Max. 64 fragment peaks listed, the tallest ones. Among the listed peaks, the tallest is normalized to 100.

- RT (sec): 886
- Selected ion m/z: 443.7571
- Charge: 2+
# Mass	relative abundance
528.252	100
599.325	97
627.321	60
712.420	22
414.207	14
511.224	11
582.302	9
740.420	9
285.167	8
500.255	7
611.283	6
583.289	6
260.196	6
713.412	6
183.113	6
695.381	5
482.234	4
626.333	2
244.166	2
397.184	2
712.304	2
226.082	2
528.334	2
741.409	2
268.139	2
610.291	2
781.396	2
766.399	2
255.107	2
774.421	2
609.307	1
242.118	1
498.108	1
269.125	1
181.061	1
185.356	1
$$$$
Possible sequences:
1) RQENVIK 0.95
PTMs: none
Molecular formula: C37H67N13O12
Monoisotopic mass: 885.5032 Da
Bond coverage: 4 of 6
Protein match: Uncharacterized protein (LMXM_34_3720, E9B6Q0)
Organism: Leishmania mexicana
Measured neutral mass: 885.500 Da
Stretches of unproven order: R1-Q2, I6-K7
Labelled peaks:
260.196 y2
285.167 b2
414.207 b3
528.252 b4
627.321 b5
268.139 b2-NH3
397.184 b3-NH3
511.224 b4-NH3
609.307 b5-H2O
610.291 b5-NH3
500.255 a4
599.325 a5

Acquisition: Material from Leishmania mexicana MHOM/GT/2001/U1103 was analysed. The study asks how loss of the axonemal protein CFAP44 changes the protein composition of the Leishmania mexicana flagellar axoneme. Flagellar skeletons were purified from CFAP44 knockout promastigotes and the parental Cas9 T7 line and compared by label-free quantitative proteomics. Promastigotes extracted with 1% octylglucoside, then 1M NaCl; flagellar skeletons purified by sucrose gradient centrifugation; FASP tryptic digestion; LC-MS/MS on Q Exactive; label-free quantitation (SINQ). The sample: strain: MHOM/GT/2001/U1103 Cas9 T7; material: flagellar skeletons (axonemes) of promastigotes; genotype: parental (Cas9 T7); extract: detergent- and salt-insoluble flagellar skeleton fraction. The digest was prepared with trypsin. Fragment spectra were generated by HCD and measured on Q Exactive.